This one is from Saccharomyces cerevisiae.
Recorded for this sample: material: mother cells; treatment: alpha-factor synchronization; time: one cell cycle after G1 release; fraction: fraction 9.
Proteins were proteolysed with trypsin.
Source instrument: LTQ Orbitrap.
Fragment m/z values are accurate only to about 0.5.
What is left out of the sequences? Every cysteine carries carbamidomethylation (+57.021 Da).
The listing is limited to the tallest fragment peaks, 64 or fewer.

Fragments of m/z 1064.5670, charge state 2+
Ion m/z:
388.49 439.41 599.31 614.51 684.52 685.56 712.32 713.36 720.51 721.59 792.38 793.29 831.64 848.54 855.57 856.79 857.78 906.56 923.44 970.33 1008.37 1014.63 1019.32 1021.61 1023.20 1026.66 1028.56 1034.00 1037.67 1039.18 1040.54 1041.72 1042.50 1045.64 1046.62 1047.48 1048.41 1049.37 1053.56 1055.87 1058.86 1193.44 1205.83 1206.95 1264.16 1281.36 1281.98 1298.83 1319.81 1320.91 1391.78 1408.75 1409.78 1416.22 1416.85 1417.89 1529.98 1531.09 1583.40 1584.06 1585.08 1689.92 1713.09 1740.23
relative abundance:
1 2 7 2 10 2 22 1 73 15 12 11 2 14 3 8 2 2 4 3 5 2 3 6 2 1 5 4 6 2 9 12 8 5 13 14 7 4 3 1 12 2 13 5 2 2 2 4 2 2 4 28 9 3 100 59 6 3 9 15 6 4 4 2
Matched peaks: 1416.85: y12, 720.51: y6, 1417.89: y12 M+1, 1408.75: b12, 712.32: b6, 721.59: y6 M+1, 848.54: y7, 1205.83: y10, 1041.72: y9-NH3, 1058.86: y9, 792.38: b7-NH3, 684.52: a6, 1409.78: b12 M+1, 1040.54: y9-H2O, 599.31: b5, 1529.98: y13, 1206.95: y10 M+1, 1008.37: y17²⁺, 1689.92: y14, 923.44: b8, 1391.78: b12-NH3, 1531.09: y13 M+1, 1053.56: b9-NH3, 1319.81: y11, 906.56: b8-NH3, 439.41: b4, 1320.91: y11 M+1, 713.36: b6 M+1
Best match: LPVECLPNFPIQPSLTFR
Estimated probability: 0.99
Modified residues: only the fixed ones
Molecular formula: C99H154N24O26S
Share of listed intensity explained: 73%
Bond coverage: 9 of 17
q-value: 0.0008